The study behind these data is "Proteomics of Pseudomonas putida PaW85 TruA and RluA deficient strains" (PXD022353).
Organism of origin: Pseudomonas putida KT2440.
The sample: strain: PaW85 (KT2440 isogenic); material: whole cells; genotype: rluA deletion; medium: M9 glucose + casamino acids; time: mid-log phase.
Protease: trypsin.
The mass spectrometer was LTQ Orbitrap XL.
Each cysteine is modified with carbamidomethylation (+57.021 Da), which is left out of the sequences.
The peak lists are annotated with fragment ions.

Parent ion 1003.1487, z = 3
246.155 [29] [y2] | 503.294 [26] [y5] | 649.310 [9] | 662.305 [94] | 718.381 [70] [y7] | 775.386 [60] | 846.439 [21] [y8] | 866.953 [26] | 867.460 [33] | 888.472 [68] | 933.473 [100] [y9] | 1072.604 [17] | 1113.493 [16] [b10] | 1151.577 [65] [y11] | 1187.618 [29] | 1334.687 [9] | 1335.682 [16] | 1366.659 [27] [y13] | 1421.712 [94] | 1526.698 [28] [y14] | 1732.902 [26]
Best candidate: AWAENNQLADLAALCSQFASQSQSGIAR
Est. probability: 90%
Modified residues: only the fixed ones; Molecular formula: C127H199N39O44S; Precursor error: -0.4 ppm; Share of listed intensity explained: 44%; Cleavages seen: 9 of 27; Protein's organism: Pseudomonas putida; Order not shown by the fragments: A1-D10, L11-L14, S16-Q17, F18-A19, S22-Q23, S24-I26, A27-R28
Probably co-isolated: ASIPTISFDAIIIGGGGAGMR (2+, m/z 1002.53): y8 662.305, y9 775.386, y10 888.472, y13 1187.618, y14 1334.687, y15 1421.712, y18 1732.902